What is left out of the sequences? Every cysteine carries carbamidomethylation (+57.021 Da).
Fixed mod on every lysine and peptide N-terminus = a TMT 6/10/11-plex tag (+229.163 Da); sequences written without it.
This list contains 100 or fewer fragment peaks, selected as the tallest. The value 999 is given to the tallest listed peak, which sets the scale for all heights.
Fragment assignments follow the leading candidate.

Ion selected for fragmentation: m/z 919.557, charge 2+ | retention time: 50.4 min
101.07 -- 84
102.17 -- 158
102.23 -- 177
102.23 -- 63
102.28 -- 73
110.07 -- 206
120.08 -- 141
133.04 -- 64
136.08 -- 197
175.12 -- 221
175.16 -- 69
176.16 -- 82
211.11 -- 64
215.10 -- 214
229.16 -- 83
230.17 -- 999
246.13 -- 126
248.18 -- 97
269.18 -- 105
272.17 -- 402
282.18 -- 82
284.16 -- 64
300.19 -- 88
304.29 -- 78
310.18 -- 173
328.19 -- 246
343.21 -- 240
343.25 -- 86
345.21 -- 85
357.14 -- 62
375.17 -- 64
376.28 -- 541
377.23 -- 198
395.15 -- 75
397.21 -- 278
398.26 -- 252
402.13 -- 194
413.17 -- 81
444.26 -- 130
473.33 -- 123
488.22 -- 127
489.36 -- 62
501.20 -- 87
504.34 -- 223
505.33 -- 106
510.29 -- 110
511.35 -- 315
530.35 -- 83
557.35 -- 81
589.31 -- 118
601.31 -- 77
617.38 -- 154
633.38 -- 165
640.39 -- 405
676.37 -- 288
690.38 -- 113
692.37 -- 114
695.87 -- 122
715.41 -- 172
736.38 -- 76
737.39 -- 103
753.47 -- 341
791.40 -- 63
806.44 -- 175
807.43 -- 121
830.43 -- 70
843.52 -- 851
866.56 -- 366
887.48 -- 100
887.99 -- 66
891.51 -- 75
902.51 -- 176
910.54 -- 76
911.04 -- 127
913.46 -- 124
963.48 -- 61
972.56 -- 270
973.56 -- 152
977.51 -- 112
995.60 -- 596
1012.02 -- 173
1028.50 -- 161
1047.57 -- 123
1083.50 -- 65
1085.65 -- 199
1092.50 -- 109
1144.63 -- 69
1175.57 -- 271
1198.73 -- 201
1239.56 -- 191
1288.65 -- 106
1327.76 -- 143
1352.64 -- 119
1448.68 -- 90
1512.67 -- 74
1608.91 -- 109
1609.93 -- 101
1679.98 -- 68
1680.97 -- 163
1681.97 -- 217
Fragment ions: 376.28 -> y1 +K, 504.34 -> y2 +Q, 633.38 -> y3 +E, 843.52 -> y5 +PI, 972.56 -> y6 +E, 1085.65 -> y7 +L, 1198.73 -> y8 +L, 1327.76 -> y9 +E, 398.26 -> b2 +PA, 511.35 -> b3 +L, 640.39 -> b4 +E, 753.47 -> b5 +L, 866.56 -> b6 +L, 995.60 -> b7 +E, 910.54 -> p-18^2+, 911.04 -> p-17^2+, 101.07 -> Imm-Q, 230.17 -> whole tag
Leading candidate: PALELLEPIEQK - 99%
Mods: only the fixed ones
Molecular formula: C79[13C]8H146N16[15N]2O24
Share of listed intensity explained: 37%
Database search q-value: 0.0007
From protein: Rab GDP dissociation inhibitor beta (Gdi2, P50399)
Position in protein: 368-379
Taxon: Rattus norvegicus

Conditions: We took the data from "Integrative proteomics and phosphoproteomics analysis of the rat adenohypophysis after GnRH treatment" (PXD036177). Organism(s): Rattus norvegicus. Experimental condition: material: adenohypophysis; multiplexed conditions: negative control and GnRH (gonadorelin) treated. The proteins underwent trypsin digestion. Instrument: Q Exactive HF, HCD.